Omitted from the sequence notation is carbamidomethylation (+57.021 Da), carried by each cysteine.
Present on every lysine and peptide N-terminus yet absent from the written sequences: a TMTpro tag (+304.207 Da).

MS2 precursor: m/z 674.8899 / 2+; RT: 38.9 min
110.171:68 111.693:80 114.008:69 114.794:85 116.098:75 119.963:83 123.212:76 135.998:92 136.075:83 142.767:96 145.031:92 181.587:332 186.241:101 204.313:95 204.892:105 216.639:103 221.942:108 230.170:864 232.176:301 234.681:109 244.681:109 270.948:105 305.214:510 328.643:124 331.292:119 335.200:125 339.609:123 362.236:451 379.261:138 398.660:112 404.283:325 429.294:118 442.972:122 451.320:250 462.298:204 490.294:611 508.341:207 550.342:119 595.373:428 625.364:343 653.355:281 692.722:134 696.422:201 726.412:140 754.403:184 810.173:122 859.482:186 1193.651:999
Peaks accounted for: 490.294 is b2+ | 305.214 is whole tag | 362.236 is b1+ | 595.373 is y3+ | 625.364 is a3+ | 653.355 is b3+ | 451.320 is y1+ | 508.341 is y2+ | 462.298 is a2+ | 696.422 is y4+ | 859.482 is y5+ | 754.403 is b4+ | 726.412 is a4+ | 136.075 is imm(Y)
Suggested sequence: GQYTSGK
Assignment confidence: 99%
Mods: only the fixed ones
Theoretical neutral mass: 1347.7644 Da
Cleavages seen: 6 of 6
Taxon: Mus musculus
Order taken from the database: none

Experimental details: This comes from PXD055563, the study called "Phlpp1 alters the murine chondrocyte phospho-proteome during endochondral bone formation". Taxon: Mus musculus. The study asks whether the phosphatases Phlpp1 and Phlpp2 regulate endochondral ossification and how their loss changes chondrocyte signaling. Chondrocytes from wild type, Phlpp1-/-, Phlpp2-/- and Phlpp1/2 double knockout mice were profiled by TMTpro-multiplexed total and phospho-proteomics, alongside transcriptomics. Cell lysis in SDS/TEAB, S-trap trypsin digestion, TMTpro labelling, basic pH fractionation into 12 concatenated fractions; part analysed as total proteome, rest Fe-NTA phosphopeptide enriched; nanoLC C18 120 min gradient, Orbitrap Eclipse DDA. The proteins had been digested by trypsin.